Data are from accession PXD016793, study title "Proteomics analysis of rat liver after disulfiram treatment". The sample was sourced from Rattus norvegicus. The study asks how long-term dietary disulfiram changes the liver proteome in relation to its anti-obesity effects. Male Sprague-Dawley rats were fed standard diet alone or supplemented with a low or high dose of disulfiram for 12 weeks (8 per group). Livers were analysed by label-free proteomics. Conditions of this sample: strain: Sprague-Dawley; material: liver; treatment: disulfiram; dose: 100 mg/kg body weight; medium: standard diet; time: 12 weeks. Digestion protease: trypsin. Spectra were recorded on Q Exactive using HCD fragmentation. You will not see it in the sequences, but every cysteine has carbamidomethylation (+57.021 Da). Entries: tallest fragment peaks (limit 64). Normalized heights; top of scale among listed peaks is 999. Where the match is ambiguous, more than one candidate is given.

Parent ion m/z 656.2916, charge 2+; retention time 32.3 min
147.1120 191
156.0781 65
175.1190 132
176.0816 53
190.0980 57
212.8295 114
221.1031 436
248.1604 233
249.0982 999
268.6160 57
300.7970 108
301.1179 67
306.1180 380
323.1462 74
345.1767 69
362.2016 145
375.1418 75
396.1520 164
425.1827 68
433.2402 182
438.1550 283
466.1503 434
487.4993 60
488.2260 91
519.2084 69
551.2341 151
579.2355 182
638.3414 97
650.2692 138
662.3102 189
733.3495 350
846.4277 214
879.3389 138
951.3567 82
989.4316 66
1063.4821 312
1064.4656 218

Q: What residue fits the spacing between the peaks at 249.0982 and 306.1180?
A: Spacing 57.0198 -> glycine (G), residue mass 57.0215.

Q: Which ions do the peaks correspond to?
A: b2+ = 249.0982, a2+ = 221.1031, b4+ = 466.1503, b3+ = 306.1180, y7+ = 733.3495, y10+ = 1063.4821, a4+ = 438.1550, y2+ = 248.1604, y8+ = 846.4277, y1+ = 147.1120, y6+ = 662.3102, b5+ = 579.2355, y4+ = 433.2402, y3+ = 362.2016, b6+ = 650.2692, b8+ = 879.3389, y6-NH3++ = 323.1462, y3-NH3+ = 345.1767, y9-NH3+ = 989.4316

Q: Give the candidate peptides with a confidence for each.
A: (pyro)-QHGCLANDANTK
Certainty: almost certain

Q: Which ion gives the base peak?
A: The peak at m/z 249.0982 is assigned to b2+, which represents the first 2 residues (QH), charge 1+.